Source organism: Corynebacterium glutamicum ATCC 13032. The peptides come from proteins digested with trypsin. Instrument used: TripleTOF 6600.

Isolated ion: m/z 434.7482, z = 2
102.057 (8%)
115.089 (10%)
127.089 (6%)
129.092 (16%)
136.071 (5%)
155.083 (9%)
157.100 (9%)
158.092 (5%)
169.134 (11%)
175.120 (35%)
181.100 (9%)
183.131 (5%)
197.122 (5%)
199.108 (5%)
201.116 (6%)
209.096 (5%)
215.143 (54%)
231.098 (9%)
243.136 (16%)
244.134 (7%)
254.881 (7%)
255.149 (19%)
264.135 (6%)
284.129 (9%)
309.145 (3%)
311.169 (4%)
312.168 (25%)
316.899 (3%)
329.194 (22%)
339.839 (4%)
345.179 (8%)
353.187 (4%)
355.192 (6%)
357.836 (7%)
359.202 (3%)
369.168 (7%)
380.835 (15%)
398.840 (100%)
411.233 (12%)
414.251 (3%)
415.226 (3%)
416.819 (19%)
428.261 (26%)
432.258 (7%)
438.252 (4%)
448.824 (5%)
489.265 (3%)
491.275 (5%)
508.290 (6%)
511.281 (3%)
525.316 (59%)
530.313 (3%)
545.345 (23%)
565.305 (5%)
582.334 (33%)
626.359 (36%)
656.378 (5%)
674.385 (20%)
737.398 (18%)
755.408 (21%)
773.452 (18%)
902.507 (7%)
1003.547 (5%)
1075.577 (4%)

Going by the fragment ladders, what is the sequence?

Precursor (2+) at m/z 434.7482: neutral mass 867.482 Da.

Reading from the C-terminal end, the y series starts at water plus a proton (19.018):
y1 175.120: +156.102 = R
y3 329.194: +154.074 = a gap that fits G + P (order open)
y4 428.261: +99.067 = V
y5 525.316: +97.055 = P
y6 626.359: +101.043 = T
y7 755.408: +129.049 = E
The whole peptide (MH+) lies 113.08 above the last y ion, matching L/I

The steps fix LETPV<154.074>R, where a mass stands for residues that they leave open. Any L could be I.

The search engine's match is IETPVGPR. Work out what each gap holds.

Gap 154.074 -> GP (154.074)
Whole peptide: calculated 867.481 Da, measured 867.482.

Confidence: 0.99
Assigned peaks: 102.057 (E immonium), 155.083 (internal-GP), 158.092 (y1-NH3), 175.120 (y1), 181.100 (internal-TP-H2O), 199.108 (internal-TP), 215.143 (a2), 231.098 (internal-ET), 243.136 (b2), 255.149 (y2-NH3), 312.168 (y3-NH3), 329.194 (y3), 411.233 (y4-NH3), 428.261 (y4), 508.290 (y5-NH3), 525.316 (y5), 626.359 (y6), 737.398 (y7-H2O), 755.408 (y7)